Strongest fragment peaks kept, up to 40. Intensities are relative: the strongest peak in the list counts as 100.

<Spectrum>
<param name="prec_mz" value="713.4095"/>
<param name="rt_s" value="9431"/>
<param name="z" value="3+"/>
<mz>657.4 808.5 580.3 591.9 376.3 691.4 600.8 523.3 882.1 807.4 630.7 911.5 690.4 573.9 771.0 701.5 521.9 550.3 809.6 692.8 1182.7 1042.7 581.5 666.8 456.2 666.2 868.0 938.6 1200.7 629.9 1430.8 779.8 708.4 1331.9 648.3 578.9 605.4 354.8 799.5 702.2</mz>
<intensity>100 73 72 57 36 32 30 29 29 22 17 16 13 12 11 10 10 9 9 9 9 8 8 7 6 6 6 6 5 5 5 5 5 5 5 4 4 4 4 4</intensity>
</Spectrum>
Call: (tmt)-ILVLDGAMGTMVQGFK(tmt)
Conf.: confident
Close rivals: nothing close
Modifications: a TMT 6/10/11-plex tag on the N-terminus and a TMT 6/10/11-plex tag on K16
Chemical formula: C91[13C]8H166N20[15N]2O25S2
Precursor mass error: +1.0 ppm
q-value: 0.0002
Taxon: Paratrimastix pyriformis
Neutral mass: 2137.207 Da
Fragment ions: 657.4 b11-H2O^2; 808.5 b14^2; 580.3 y3; 591.9 b10-H2O^2; 376.3 y1; 691.4 y4-NH3; 600.8 b10^2; 523.3 y2; 882.1 b15^2; 807.4 y5; 911.5 b7; 690.4 y4-H2O; 771.0 b13-H2O^2; 521.9 b8^2; 550.3 b9^2; 1182.7 b10-H2O; 1042.7 b8; 581.5 y3 13C; 666.8 b11^2; 456.2 b2; 938.6 y6; 1200.7 b10; 1430.8 b12; 779.8 b13^2; 708.4 y4; 1331.9 b11; 605.4 y9-H2O^2; 354.8 y4^2; 799.5 b14-H2O^2

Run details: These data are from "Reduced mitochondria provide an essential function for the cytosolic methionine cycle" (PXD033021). The sample comes from Paratrimastix pyriformis. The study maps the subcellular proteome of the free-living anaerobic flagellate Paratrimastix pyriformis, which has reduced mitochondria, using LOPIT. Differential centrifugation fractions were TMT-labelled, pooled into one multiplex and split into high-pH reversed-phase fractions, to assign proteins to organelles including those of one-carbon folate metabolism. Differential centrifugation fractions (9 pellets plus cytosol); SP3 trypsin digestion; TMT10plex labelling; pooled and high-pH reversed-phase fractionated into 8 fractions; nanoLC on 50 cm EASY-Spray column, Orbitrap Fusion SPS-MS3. Digest: trypsin. Run on Orbitrap Fusion, fragmented with CID. The fragment scans are low resolution (about ±0.5 m/z).